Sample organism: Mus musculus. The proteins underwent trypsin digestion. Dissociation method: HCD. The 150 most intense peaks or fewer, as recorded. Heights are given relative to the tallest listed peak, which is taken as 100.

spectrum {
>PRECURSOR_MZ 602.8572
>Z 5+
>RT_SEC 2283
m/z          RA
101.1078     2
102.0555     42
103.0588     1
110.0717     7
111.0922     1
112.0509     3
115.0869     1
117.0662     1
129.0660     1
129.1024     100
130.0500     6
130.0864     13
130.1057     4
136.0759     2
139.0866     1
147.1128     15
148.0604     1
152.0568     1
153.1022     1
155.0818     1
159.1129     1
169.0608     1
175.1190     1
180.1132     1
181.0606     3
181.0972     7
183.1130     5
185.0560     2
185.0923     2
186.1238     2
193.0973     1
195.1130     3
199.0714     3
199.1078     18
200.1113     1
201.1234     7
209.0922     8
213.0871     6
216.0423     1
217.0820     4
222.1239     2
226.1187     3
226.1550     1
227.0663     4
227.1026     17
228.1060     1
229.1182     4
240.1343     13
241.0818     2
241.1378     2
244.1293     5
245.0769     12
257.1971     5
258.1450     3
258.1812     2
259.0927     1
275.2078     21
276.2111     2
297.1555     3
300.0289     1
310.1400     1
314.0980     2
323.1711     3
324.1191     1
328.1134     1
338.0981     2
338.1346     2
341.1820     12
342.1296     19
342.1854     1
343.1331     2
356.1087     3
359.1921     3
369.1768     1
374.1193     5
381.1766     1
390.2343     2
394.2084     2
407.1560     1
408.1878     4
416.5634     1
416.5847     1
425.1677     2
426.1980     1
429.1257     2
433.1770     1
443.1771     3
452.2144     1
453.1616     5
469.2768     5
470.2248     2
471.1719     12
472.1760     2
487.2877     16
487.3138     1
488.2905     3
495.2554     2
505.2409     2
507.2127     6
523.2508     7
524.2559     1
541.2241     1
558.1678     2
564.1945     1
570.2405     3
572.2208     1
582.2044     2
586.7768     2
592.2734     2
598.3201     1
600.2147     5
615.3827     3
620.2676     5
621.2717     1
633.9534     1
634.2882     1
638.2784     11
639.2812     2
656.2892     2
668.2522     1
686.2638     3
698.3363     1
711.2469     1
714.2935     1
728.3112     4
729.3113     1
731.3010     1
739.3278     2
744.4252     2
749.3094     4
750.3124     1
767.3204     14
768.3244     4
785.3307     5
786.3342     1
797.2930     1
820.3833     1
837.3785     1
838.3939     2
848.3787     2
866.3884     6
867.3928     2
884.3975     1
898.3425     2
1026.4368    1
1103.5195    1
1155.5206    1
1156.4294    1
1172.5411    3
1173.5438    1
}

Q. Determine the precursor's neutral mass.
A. From (m/z − 1.00728) × 5 we get 3009.250 Da.

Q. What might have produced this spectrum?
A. EGKPEDEVEPEDEEKS[Phospho]DEDEKPDKK, 98%

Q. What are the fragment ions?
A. y1-H2O = 129.1024 | a1 = 102.0555 | y2 = 275.2078 | int PED = 342.1296 | y4 = 487.2877 | y1 = 147.1128 | b7-H2O = 767.3204 | y1-NH3 = 130.0864 | int KPD = 341.1820 | int PEDE = 471.1719 | b6-H2O = 638.2784 | b5-H2O = 523.2508 | b8-H2O = 866.3884 | y2-H2O = 257.1971 | y4-H2O = 469.2768 | b7 = 785.3307 | int EDE = 374.1193 | b11++ = 620.2676 | int PEDEE = 600.2147 | y1-H2O M+1 = 130.1057 | int PEDEEK = 728.3112 | b7-H2O M+1 = 768.3244 | b3-H2O = 297.1555 | int EDE-H2O = 356.1087 | y5 = 615.3827 | y4 M+1 = 488.2905 | y10-H3PO4 = 1172.5411 | int PEDEV = 570.2405 | b6-H2O M+1 = 639.2812 | int KPED = 470.2248 | immonium K = 101.1078 | b4-H2O = 394.2084 | y3 = 390.2343 | y10-H3PO4++ = 586.7768 | b8-H2O M+1 = 867.3928 | y6 = 744.4252 | y2-NH3 = 258.1812 | y2 M+1 = 276.2111 | int PEDE M+1 = 472.1760 | int PED M+1 = 343.1331 | b6 = 656.2892 | b7 M+1 = 786.3342 | b8 = 884.3975 | y10-H3PO4 M+1 = 1173.5438 | int PED-H2O = 324.1191 | int PEDEEK M+1 = 729.3113 | y9 = 1103.5195 | b5-H2O M+1 = 524.2559 | y14-H3PO4++ = 837.3785 | a1 M+1 = 103.0588 | b2-H2O = 169.0608 | int KPD M+1 = 342.1854

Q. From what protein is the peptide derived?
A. Transcription elongation factor A protein-like 3 (Tceal3, Q8R0A5), residues 15 to 39.

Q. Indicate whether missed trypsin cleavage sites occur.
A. 2, on the C-terminal side of K15 and K24.

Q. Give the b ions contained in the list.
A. b6, b7, b8 and b11.